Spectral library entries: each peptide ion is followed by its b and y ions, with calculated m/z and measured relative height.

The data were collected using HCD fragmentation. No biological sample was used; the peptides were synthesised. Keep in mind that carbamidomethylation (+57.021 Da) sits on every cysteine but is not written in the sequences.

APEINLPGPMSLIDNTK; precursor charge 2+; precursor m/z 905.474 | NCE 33
[
• [147.113:1] "y1"
• [169.097:8] "b2"
• [248.160:3] "y2"
• [298.140:26] "b3"
• [362.203:4] "y3"
• [411.224:7] "b4"
• [477.230:8] "y4"
• [525.267:18] "b5"
• [586.803:5] "y11++"
• [590.314:6] "y5"
• [638.351:20] "b6"
• [643.345:1] "y12++"
• [703.398:3] "y6"
• [790.430:5] "y7"
• [869.956:2] "y16++"
• [1018.524:8] "y9"
• [1075.545:9] "y10"
• [1172.598:100] "y11"
• [1285.682:8] "y12"
• [1399.725:10] "y13"
• [1512.809:2] "y14"
• [1641.852:1] "y15"
]

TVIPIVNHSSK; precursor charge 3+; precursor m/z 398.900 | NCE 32
[
• [147.113:12] "y1"
• [201.123:88] "b2"
• [234.145:9] "y2"
• [314.207:2] "b3"
• [321.177:15] "y3"
• [336.177:2] "y6++"
• [392.719:7] "y7++"
• [441.246:100] "y8++"
• [458.236:21] "y4"
• [497.788:5] "y9++"
• [572.279:29] "y5"
• [671.347:82] "y6"
• [784.431:45] "y7"
• [881.484:28] "y8"
]

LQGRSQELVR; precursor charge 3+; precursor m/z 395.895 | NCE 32
[
• [175.119:26] "y1"
• [242.150:3] "b2"
• [274.187:6] "y2"
• [387.271:11] "y3"
• [444.257:2] "y7++"
• [472.767:88] "y8++"
• [516.314:8] "y4"
• [536.797:100] "y9++"
• [644.373:4] "y5"
• [731.405:13] "y6"
• [799.406:5] "b7"
]

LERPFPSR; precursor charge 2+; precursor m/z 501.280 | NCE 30
[
• [175.119:46] "y1"
• [243.134:16] "b2"
• [302.166:5] "y5++"
• [322.182:2] "b5++"
• [359.204:14] "y3"
• [370.708:1] "b6++"
• [380.217:67] "y6++"
• [399.235:41] "b3"
• [414.224:2] "b7++"
• [444.738:6] "y7++"
• [506.272:5] "y4"
• [603.325:100] "y5"
• [643.356:34] "b5"
• [740.409:1] "b6"
• [827.441:26] "b7"
]

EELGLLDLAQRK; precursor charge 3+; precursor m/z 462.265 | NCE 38
[
• [147.113:3] "y1"
• [251.658:5] "y4++"
• [259.092:15] "b2"
• [303.214:10] "y2"
• [308.200:24] "y5++"
• [365.714:21] "y6++"
• [422.256:44] "y7++"
• [429.198:2] "b4"
• [431.272:26] "y3"
• [478.798:10] "y8++"
• [502.310:82] "y4"
• [507.309:31] "y9++"
• [542.282:1] "b5"
• [563.851:4] "y10++"
• [615.394:76] "y5"
• [730.421:100] "y6"
• [843.505:43] "y7"
• [956.589:2] "y8"
• [1013.610:7] "y9"
]

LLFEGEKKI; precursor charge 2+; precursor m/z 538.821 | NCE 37
[
• [132.102:8] "y1"
• [227.175:79] "b2"
• [260.197:41] "y2"
• [352.203:2] "y6++"
• [374.244:4] "b3"
• [388.292:46] "y3"
• [425.737:24] "y7++"
• [473.274:2] "b8++"
• [482.279:13] "y8++"
• [517.334:5] "y4"
• [574.356:52] "y5"
• [703.398:43] "y6"
• [850.467:100] "y7"
• [945.540:5] "b8"
• [963.551:25] "y8"
]

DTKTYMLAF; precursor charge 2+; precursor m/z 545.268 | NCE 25
[
• [166.086:100] "y1"
• [217.082:4] "b2"
• [237.123:41] "y2"
• [345.177:2] "b3"
• [350.207:3] "y3"
• [370.668:3] "b6++"
• [427.210:12] "b7++"
• [446.225:3] "b4"
• [462.728:4] "b8++"
• [481.248:2] "y4"
• [609.288:4] "b5"
• [740.328:27] "b6"
• [853.412:38] "b7"
• [873.454:3] "y7"
• [924.450:32] "b8"
]